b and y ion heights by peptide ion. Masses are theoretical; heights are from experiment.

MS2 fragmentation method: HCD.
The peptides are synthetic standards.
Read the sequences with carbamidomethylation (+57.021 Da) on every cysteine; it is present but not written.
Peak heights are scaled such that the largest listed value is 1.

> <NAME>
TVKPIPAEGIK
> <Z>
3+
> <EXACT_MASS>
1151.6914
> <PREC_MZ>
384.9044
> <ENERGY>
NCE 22
         m/z    Intensity   Annotation
--------------------------------------
     147.113         0.06           y1
     201.123         0.15           b2
     260.197         0.01           y2
     270.181         0.04         b5++
     307.679         1.00         y6++
     317.218         0.11           y3
     318.708         0.08         b6++
     329.218         0.02           b3
     354.226         0.03         b7++
     412.747         0.01         y8++
     426.271         0.05           b4
     446.261         0.19           y4
     447.258         0.04         b9++
     476.795         0.20         y9++
     517.298         0.35           y5
     526.329         0.01        y10++
     539.355         0.35           b5
     614.351         0.66           y6
     707.445         0.02           b7
     824.488         0.04           y8
$$$$

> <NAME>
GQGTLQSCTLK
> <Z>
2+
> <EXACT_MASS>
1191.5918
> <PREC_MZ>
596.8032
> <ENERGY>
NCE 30
         m/z    Intensity   Annotation
--------------------------------------
     147.113         0.13           y1
     186.087         0.55           b2
     243.109         0.12           b3
     260.197         0.07           y2
     344.156         0.06           b4
     361.245         0.08           y3
     425.229         0.03         y7++
     457.241         0.03           b5
     521.275         0.11           y4
     568.292         0.02        y10++
     608.307         0.57           y5
     736.366         0.55           y6
     849.450         0.43           y7
     950.498         0.18           y8
    1007.519         1.00           y9
$$$$

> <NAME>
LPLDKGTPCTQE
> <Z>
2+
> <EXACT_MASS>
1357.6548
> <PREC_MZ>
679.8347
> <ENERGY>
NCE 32
         m/z    Intensity   Annotation
--------------------------------------
     148.060         0.12           y1
     211.144         0.46           b2
     276.119         0.32           y2
     324.228         0.08           b3
     377.167         0.22           y3
     411.740         0.01         b8++
     439.255         0.15           b4
     491.755         0.08         b9++
     537.197         0.08           y4
     542.279         0.10        b10++
     567.350         0.13           b5
     623.293         0.37        y11++
     624.372         0.10           b6
     634.250         1.00           y5
     725.419         0.58           b7
     735.298         0.03           y6
     792.319         0.02           y7
     822.472         0.04           b8
     920.414         0.10           y8
     982.503         0.22           b9
    1035.441         0.22           y9
    1083.550         0.22          b10
    1148.525         0.32          y10
    1211.609         0.03          b11
    1245.578         0.18          y11
$$$$

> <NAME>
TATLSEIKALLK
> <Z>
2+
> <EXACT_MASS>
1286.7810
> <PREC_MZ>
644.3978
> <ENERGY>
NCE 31
         m/z    Intensity   Annotation
--------------------------------------
     147.113         0.25           y1
     173.092         0.48           b2
     260.197         0.17           y2
     274.140         0.47           b3
     373.281         0.07           y3
     387.224         0.03           b4
     444.318         0.17           y4
     451.289         0.15         y8++
     458.261         0.03         b9++
     507.832         0.17         y9++
     558.355         0.85        y10++
     572.413         0.12           y5
     593.874         0.15        y11++
     603.298         0.03           b6
     685.497         0.18           y6
     814.540         0.23           y7
     901.572         1.00           y8
     915.515         0.10           b9
    1014.656         0.28           y9
    1028.599         0.09          b10
    1115.703         0.35          y10
    1141.683         0.06          b11
$$$$

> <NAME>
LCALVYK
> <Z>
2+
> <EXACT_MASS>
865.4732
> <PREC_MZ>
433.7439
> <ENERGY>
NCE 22
         m/z    Intensity   Annotation
--------------------------------------
     147.113         0.08           y1
     274.122         0.43           b2
     310.176         0.22           y2
     345.159         0.13           b3
     377.202         0.16         y6++
     409.245         0.10           y3
     458.243         0.05           b4
     522.329         0.12           y4
     557.312         0.05           b5
     593.366         1.00           y5
     720.375         0.03           b6
     753.396         0.57           y6
$$$$

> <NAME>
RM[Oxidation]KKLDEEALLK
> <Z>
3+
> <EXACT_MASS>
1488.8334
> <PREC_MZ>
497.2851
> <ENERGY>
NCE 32
         m/z    Intensity   Annotation
--------------------------------------
     147.113         0.82           y1
     260.197         0.34           y2
     280.671         0.23         b4++
     304.144         0.03           b2
     337.213         0.16         b5++
     373.281         0.08           y3
     394.726         0.16         b6++
     432.239         0.10           b3
     444.318         0.11           y4
     459.247         0.10         b7++
     465.761         0.03         y8++
     523.769         0.16         b8++
     559.287         1.00         b9++
     573.361         0.08           y5
     615.829         0.95        b10++
     672.371         0.18        b11++
     702.403         0.23           y6
     817.430         0.37           y7
     930.514         0.15           y8
    1117.567         0.03           b9
$$$$

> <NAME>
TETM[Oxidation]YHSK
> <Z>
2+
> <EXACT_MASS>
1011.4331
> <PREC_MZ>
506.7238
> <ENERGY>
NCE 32
         m/z    Intensity   Annotation
--------------------------------------
     147.113         0.26           y1
     231.098         0.66           b2
     234.145         0.23           y2
     332.145         0.04           b3
     371.204         0.23           y3
     391.679         0.20         y6++
     456.200         0.04         y7++
     534.267         0.26           y4
     681.302         0.16           y5
     782.350         1.00           y6
     911.393         0.10           y7
$$$$